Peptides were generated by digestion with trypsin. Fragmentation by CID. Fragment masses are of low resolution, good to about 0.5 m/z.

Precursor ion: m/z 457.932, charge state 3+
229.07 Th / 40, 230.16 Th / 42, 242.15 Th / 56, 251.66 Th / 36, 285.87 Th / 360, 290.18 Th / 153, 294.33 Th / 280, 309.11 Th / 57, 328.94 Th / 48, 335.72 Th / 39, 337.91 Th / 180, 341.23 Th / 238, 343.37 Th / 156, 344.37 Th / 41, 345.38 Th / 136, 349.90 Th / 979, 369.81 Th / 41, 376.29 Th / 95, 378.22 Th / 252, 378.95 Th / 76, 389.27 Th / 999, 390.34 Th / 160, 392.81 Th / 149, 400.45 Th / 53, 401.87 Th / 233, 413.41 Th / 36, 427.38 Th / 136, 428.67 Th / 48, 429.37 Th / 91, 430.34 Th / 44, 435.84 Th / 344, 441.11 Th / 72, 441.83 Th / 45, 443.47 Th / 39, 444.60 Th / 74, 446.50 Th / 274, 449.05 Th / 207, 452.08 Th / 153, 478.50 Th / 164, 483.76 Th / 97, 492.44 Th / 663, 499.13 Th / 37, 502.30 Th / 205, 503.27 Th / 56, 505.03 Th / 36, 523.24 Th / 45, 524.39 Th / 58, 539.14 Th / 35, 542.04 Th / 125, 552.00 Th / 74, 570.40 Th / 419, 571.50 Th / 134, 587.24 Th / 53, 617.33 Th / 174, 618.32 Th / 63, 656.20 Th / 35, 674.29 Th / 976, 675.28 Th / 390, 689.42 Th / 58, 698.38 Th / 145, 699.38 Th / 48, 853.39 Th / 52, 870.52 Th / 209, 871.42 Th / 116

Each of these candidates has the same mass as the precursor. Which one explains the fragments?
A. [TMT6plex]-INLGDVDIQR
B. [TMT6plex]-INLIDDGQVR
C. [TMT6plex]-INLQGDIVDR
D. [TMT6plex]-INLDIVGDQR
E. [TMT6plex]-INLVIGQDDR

[TMT6plex]-INLQGDIVDR, option C.

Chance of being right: 0.99
Peaks accounted for: 389.27 [y3]; 349.90 [b4^2]; 674.29 [y6]; 492.44 [b7^2]; 570.40 [b3]; 675.28 [y6 M+1]; 285.87 [b3^2]; 435.84 [b6^2]; 378.22 [b5^2]; 401.87 [y7^2]; 870.52 [b6]; 502.30 [y4]; 337.91 [y6^2]; 617.33 [y5]; 390.34 [y3 M+1]; 343.37 [b1]; 290.18 [y2]; 452.08 [parent-18^3]; 392.81 [y7-18^2]; 698.38 [b4]; 571.50 [b3 M+1]; 542.04 [b8^2]; 871.42 [b6 M+1]; 429.37 [a2]; 618.32 [y5 M+1]; 309.11 [y5^2]; 503.27 [y4 M+1]; 699.38 [b4 M+1]; 251.66 [y4^2]